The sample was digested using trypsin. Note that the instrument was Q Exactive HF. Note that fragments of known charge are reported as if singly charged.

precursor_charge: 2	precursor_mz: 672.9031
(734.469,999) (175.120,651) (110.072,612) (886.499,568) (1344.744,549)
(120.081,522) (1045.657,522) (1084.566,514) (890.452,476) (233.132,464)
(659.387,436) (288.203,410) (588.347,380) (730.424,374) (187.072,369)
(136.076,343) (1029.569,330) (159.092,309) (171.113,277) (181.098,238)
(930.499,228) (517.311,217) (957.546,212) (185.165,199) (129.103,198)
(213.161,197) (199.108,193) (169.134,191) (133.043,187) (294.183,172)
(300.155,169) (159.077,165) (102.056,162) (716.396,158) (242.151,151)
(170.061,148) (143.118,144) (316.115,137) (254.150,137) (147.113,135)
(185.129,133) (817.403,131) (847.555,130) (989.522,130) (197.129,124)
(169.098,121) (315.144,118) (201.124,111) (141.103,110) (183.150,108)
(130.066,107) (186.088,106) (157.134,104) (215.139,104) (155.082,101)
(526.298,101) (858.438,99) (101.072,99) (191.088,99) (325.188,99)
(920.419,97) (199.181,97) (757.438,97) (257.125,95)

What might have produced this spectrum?
EGIPTLPVLHLR
Confidence: very strong

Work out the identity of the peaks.
102.06 is a1; 110.07 is imm(H); 159.08 is a2; 175.12 is y1; 187.07 is b2; 288.20 is y2; 300.16 is b3; 734.47 is y6; 847.56 is y7; 1045.66 is y9